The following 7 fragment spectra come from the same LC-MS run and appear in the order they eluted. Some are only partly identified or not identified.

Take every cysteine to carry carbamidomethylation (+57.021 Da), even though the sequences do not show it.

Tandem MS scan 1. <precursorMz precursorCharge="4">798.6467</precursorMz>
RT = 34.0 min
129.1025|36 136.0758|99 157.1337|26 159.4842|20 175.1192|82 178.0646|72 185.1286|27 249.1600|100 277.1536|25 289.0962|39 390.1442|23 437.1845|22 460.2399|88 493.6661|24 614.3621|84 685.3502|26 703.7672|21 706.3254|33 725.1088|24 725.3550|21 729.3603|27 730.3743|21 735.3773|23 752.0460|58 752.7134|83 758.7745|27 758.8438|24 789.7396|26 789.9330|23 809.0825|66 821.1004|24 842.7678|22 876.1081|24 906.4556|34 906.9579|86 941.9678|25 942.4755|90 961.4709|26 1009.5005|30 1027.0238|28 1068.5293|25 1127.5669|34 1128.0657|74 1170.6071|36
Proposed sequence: LYCQTTGLGGSAVAGHASDKIENM[Oxidation]VPVKDR at M+1
Probability: 0.90
Could also be: none found
Explained intensity: 53%
Protein: Cytochrome c oxidase assembly protein COX11, mitochondrial (COX11, Q9Y6N1)
Residues: 119-148
Order not fixed by the main ion series: L1-Y2, T5-G7, G9-S11, A12-V13, G15-S18, D19-V25, P26-D29
What each peak is: a2+ 249.16; imm(Y) 136.08; y17++ isotope 942.48; y16++ isotope 906.96; y5+ 614.36; y1+ 175.12; y22++ isotope 1128.07; y22+++ 752.05; y16++ 906.46; y22++ 1127.57; y19++ 1027.02; y28++++ 729.36; y23+++ 789.74; y17++ 941.97; b2+ 277.15; y26+++ 876.11; internal CQT 390.14; b3+ 437.18; y12++ 730.37

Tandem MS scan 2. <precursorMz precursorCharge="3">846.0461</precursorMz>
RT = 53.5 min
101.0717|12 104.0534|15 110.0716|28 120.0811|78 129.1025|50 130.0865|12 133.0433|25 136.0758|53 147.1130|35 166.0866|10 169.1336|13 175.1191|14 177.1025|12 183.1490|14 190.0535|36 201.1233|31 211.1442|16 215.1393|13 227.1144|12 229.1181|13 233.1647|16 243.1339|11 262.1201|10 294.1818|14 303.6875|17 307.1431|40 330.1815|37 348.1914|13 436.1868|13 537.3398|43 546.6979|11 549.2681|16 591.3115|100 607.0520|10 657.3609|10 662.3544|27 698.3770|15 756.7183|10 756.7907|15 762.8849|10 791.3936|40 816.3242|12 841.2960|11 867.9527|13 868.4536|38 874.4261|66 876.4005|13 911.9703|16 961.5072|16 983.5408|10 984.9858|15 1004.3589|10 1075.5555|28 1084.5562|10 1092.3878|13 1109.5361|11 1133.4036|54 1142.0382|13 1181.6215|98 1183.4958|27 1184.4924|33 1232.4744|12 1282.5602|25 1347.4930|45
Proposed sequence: DSGEEAHDYEVDINGLEILECK at M+1
Probability: 0.99
Could also be: none found
Explained intensity: 34%
Protein: Protein bicaudal D homolog 1 (BICD1, Q96G01)
Residues: 398-419
Order not fixed by the main ion series: D1-D8
What each peak is: b10+ 1133.40; imm(Y) 136.08; y1-H2O+ 129.10; b12+ 1347.49; y2+ 307.14; y6+ 791.39; y1+ 147.11; imm(H) 110.07; y9+ 1075.56; y5+ 662.35; imm(C(cam)) 133.04; y4+ 549.27; y8+ 961.51; y3+ 436.19; b15++ 816.32; b11+ 1232.47; y1-NH3+ 130.09; b8+ 841.30; b9+ 1004.36

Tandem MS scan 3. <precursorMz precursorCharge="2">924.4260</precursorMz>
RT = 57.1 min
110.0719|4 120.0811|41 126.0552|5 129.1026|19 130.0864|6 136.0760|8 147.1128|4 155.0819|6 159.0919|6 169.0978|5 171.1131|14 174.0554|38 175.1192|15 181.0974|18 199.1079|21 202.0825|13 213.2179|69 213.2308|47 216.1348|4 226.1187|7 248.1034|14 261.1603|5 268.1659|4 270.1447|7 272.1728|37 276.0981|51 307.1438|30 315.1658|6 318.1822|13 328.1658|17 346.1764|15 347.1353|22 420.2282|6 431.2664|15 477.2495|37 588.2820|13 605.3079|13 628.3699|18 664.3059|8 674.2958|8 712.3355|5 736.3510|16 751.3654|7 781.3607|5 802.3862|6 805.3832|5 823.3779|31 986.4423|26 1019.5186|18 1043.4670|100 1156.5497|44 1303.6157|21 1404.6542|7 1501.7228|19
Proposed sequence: GW[Dioxidation]APTFLGYSMQGLCK
Probability: 0.60
Could also be: GW[Dioxidation]APTFIGYSMQGLCK, probability 0.25
I/L variants: identical fragment masses.
What each peak is, assuming the first: y9+ 1043.47; b2+ 276.10; y10+ 1156.55; imm(F) 120.08; y4+ 477.25; y7+ 823.38; y2+ 307.14; y8+ 986.44; b3+ 347.14; internal PT 199.11; y11+ 1303.62; y13+ 1501.72; y1-H2O+ 129.10; internal PT-H2O 181.10; internal PTF-H2O 328.17; y6+ 736.35; internal PTF 346.18; a2+ 248.10; internal LG 171.11; y5-NH3+ 588.28; y5+ 605.31; internal FLG 318.18; imm(Y) 136.08; b6-H2O+ 674.30; y13++ 751.37; internal APT 270.14; y12+ 1404.65; imm(W) 159.09; y3+ 420.23; y1-NH3+ 130.09; internal FL 261.16; b7+ 805.38; internal AP 169.10; y1+ 147.11

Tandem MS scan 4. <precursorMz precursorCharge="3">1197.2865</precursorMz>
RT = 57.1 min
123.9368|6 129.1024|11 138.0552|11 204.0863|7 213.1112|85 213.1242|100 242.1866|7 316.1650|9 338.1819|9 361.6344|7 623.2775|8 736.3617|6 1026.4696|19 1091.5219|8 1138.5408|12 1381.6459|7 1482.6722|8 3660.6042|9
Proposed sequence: LKPAFIKPYGTVTAANSSFLTDGASAMLIM[Oxidation]AEEK at M+1
Probability: 0.60
Could also be: none found
What each peak is: y10+ 1138.54; y1-H2O+ 129.10; y5+ 623.28; y14+ 1482.67; y13+ 1381.65; b2+ 242.19; y6+ 736.36

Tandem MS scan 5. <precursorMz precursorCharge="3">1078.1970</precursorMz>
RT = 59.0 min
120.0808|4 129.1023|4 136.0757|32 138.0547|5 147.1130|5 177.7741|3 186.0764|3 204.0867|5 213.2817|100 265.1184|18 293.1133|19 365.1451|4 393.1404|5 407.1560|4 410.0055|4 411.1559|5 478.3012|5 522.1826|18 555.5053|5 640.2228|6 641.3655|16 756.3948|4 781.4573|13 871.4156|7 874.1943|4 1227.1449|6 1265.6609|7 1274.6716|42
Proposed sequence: YENDYPSVILRDPLQTDTLQN[Deamidated]DYFAIK
Probability: 0.85
Could also be: none found
Explained intensity: 54%
Protein: Protein C-ets-1 (ETS1, P14921)
Residues: 201-227
Order not fixed by the main ion series: Y1-E2, P6-Q20, F24-I26
What each peak is: y22++ 1274.67; imm(Y) 136.08; b2+ 293.11; a2+ 265.12; b4+ 522.18; y5+ 641.37; y22-H2O++ 1265.66; y7+ 871.42; y1+ 147.11; y4+ 478.30; internal NDY 393.14; y1-H2O+ 129.10; y6+ 756.39; imm(F) 120.08; b3+ 407.16

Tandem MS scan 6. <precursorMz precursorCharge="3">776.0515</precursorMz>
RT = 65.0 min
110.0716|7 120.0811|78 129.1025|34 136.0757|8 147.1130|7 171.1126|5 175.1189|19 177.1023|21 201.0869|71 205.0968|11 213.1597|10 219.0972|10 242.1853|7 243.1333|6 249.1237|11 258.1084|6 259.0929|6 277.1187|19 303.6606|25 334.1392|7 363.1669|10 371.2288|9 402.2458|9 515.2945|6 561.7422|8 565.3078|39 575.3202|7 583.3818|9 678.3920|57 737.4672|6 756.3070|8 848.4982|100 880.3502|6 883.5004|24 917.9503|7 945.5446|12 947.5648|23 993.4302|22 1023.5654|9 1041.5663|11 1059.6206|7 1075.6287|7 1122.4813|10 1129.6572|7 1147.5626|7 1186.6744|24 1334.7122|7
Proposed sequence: QGQ[Deamidated]YSPM[Oxidation]AIEEQVAVIYAGVR
Probability: 0.70
Could also be: Q[Deamidated]GQYSPM[Oxidation]AIEEQVAVIYAGVR, probability 0.25
Localization is not certain.
What each peak is, assuming the first: y8+ 848.50; y6+ 678.39; y5+ 565.31; y9+ 947.56; b9+ 993.43; y1+ 175.12; b10+ 1122.48; y4+ 402.25; imm(Y) 136.08; y10+ 1075.63; b8+ 880.35

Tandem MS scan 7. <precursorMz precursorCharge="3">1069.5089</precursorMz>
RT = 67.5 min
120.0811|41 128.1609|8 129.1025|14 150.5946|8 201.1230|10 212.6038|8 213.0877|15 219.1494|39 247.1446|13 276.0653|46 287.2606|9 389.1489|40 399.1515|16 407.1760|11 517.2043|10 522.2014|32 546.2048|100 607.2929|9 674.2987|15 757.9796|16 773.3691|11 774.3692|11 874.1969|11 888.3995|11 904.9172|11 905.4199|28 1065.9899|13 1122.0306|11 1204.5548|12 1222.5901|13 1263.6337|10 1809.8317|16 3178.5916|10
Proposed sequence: FVCDLQSLLGYTPEELHAMLDVKPDADE at M+1
Probability: 0.90
Could also be: none found
Explained intensity: 75%
Protein: Protein C-ets-1 (ETS1, P14921)
Residues: 414-441
Order not fixed by the main ion series: F1-V2, L5-L8, L9-T12, P13-L20, P24-E28
What each peak is: y5+ 546.20; internal CD 276.07; imm(F) 120.08; internal CDL 389.15; a2+ 219.15; b4+ 522.20; y16++ isotope 905.42; internal PDAD 399.15; internal PD 213.09; y6+ 674.30; b2+ 247.14; y7+ isotope 774.37; y20++ 1122.03; b3+ 407.18; y8+ 888.40; y7+ 773.37; y16++ 904.92; internal CDLQ 517.20; internal SL 201.12

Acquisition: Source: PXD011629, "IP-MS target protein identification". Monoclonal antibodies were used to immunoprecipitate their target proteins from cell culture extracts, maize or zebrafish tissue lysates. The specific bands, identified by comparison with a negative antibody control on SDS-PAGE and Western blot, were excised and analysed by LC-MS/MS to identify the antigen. Experimental condition: material: SDS-PAGE gel band of immunoprecipitate; treatment: immunoprecipitation with monoclonal antibody; extract: antibody pull-down, in-gel digest. Cleaved with trypsin. These are HCD spectra.